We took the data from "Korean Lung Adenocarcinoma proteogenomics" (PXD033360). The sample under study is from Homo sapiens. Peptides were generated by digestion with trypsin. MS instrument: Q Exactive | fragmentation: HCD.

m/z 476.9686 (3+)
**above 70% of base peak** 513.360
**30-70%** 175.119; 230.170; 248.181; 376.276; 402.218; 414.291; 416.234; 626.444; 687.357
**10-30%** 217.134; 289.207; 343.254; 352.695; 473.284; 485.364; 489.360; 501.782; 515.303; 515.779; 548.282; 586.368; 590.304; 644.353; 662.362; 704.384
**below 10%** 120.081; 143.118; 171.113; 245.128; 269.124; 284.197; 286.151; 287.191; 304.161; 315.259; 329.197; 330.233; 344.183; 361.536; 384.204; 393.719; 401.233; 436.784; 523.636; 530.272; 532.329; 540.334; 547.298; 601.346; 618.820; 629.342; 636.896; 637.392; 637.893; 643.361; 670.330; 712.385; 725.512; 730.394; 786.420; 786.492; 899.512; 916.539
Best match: (+229.16)-LAVLVPFRER
Confidence: secure, 99%
Chemical formula: C64[13C]4H114N17[15N]O15
Monoisotopic mass: 1427.8816 Da
Cleavages seen: 7 of 9
Protein's organism: Homo sapiens
Observed mass: 1427.884 Da
Ions assigned: [(513.360, "b3"), (414.291, "b2"), (626.444, "b4"), (230.170, "cleaved tag"), (687.357, "y5-NH3"), (175.119, "y1"), (704.384, "y5"), (352.695, "y5²⁺"), (343.254, "b1"), (485.364, "a3"), (590.304, "y4-NH3"), (217.134, "PF-CO internal"), (315.259, "a1"), (286.151, "y2-H2O"), (344.183, "y5-NH3²⁺"), (530.272, "PFRE internal"), (284.197, "AVL internal"), (393.719, "y6-NH3²⁺"), (143.118, "AV-CO internal"), (171.113, "AV internal"), (786.420, "y6-NH3"), (120.081, "imm. F"), (304.161, "y2"), (725.512, "b5"), (899.512, "y7-NH3"), (245.128, "PF internal"), (916.539, "y7")]